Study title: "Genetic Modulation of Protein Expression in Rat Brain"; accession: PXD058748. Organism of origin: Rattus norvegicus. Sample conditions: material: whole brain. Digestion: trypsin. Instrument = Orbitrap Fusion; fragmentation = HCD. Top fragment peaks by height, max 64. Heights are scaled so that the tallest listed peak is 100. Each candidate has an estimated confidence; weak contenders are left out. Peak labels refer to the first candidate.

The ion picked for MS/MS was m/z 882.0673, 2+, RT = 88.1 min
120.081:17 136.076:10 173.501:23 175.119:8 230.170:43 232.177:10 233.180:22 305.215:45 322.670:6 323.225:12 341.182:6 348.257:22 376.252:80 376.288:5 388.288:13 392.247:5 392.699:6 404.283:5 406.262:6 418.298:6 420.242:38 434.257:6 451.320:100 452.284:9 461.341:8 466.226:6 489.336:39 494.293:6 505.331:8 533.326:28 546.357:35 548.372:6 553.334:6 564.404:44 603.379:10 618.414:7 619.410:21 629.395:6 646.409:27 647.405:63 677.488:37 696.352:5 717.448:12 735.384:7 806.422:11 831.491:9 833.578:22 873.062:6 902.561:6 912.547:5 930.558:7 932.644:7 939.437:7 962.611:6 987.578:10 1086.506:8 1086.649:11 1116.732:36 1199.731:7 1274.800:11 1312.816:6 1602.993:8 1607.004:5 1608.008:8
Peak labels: 451.320 y1, 564.404 y2, 677.488 y3, 833.578 y5, 932.644 y6, 1116.732 y8, 1274.800 y10, 376.252 b1, 489.336 b2, 546.357 b3, 647.405 b4, 831.491 b6, 930.558 b7, 987.578 b8, 1086.649 b9, 1199.731 b10, 1312.816 b11, 629.395 b4-H2O, 912.547 b7-H2O, 348.257 a1, 461.341 a2, 619.410 a4, 902.561 a7, 873.062 prec-H2O^2, 341.182 internal PSVG, 553.334 internal PSVGVL, 305.215 intact tag
Rank 1: [TMTpro]-AIGTPSVGVLLK[TMTpro] [almost certain]
PTMs: a TMTpro tag on the N-terminus and a TMTpro tag on K12
Molecular formula: C69[13C]14H145N15[15N]4O21
Mass error: -0.7 ppm
Bond coverage: 10 of 11
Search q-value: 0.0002
Protein: FRY microtubule binding protein (Fry, A0A096MKB4)
Position in protein: 1002-1013